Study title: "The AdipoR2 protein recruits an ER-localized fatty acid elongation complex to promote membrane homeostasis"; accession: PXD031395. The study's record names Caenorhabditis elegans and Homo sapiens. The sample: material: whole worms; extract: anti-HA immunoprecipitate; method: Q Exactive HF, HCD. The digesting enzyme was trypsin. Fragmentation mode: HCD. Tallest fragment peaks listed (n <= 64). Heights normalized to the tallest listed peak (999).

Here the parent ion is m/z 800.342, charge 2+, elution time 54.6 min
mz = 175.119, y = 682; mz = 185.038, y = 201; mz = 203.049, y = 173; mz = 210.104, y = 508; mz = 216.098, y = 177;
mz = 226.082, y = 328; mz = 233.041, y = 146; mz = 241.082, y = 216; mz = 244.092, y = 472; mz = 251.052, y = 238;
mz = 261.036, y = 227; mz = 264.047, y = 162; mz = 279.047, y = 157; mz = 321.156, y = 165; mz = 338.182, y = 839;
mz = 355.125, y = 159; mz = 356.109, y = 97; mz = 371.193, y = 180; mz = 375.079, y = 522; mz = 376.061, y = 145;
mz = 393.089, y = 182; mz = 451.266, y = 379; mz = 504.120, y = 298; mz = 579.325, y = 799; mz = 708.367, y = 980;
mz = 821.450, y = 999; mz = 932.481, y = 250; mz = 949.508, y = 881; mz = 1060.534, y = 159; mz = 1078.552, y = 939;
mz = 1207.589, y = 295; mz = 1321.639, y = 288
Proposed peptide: EC[+45.9877]NEEQLEQIYR
ID confidence: 0.99
Competing matches: none found
Modifications: methylthio (MMTS) blocking on C2 | Chemical formula: C65H102N18O25S2 | Intensity explained: 88% | Order taken from the database: E1-C2
Fragment matches:
mz = 175.119, y = 682, assignment = y1; mz = 185.038, y = 201, assignment = unknown; mz = 203.049, y = 173, assignment = unknown; mz = 210.104, y = 508, assignment = unknown; mz = 216.098, y = 177, assignment = int. NE-CO;
mz = 226.082, y = 328, assignment = int. NE-H2O; mz = 233.041, y = 146, assignment = unknown; mz = 241.082, y = 216, assignment = unknown; mz = 244.092, y = 472, assignment = int. NE; mz = 251.052, y = 238, assignment = a2;
mz = 261.036, y = 227, assignment = b2-H2O; mz = 264.047, y = 162, assignment = int. C[+45.9877]N; mz = 279.047, y = 157, assignment = b2; mz = 321.156, y = 165, assignment = y2-NH3; mz = 338.182, y = 839, assignment = y2;
mz = 355.125, y = 159, assignment = unknown; mz = 356.109, y = 97, assignment = unknown; mz = 371.193, y = 180, assignment = int. EQL; mz = 375.079, y = 522, assignment = b3-H2O; mz = 376.061, y = 145, assignment = b3-NH3;
mz = 393.089, y = 182, assignment = b3; mz = 451.266, y = 379, assignment = y3; mz = 504.120, y = 298, assignment = b4-H2O; mz = 579.325, y = 799, assignment = y4; mz = 708.367, y = 980, assignment = y5;
mz = 821.450, y = 999, assignment = y6; mz = 932.481, y = 250, assignment = y7-NH3; mz = 949.508, y = 881, assignment = y7; mz = 1060.534, y = 159, assignment = y8-H2O; mz = 1078.552, y = 939, assignment = y8;
mz = 1207.589, y = 295, assignment = y9; mz = 1321.639, y = 288, assignment = y10